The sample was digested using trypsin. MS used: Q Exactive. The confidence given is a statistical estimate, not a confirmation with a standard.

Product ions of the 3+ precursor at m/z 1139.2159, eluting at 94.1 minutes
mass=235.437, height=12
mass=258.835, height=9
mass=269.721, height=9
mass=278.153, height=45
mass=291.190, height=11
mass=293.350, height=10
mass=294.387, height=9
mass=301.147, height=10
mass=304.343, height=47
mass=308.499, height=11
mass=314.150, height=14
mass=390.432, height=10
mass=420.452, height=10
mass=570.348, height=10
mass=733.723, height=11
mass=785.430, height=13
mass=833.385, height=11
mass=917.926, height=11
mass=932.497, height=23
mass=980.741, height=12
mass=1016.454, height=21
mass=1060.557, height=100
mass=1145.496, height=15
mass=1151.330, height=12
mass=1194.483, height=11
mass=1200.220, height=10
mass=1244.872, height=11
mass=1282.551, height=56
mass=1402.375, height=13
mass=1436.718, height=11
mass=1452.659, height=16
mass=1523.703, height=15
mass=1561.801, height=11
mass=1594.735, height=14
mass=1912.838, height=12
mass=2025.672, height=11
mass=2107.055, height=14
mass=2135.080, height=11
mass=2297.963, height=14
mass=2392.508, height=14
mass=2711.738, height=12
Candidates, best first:
#1 FRAPEALFQPSFLGMEAAGIHETC[Carbamidomethyl]YNSIMK [90%]
Modifications: carbamidomethylation on C24; Calculated mass: 3414.6199 Da; Precursor mass error: +1.7 ppm; Share of listed intensity explained: 45%; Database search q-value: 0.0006; Precursor neutral mass: 3414.626 Da; Order taken from the database: F1-L7, P10-E16, G19-I20, T23-I28, M29-K30
Fragment matches: 278.15 is y2 | 785.43 is b7 | 932.50 is b8 | 1016.45 is y8 | 1060.56 is b9 | 1145.50 is y9 | 1282.55 is y10 | 1452.66 is y12 | 1523.70 is y13 | 1594.74 is y14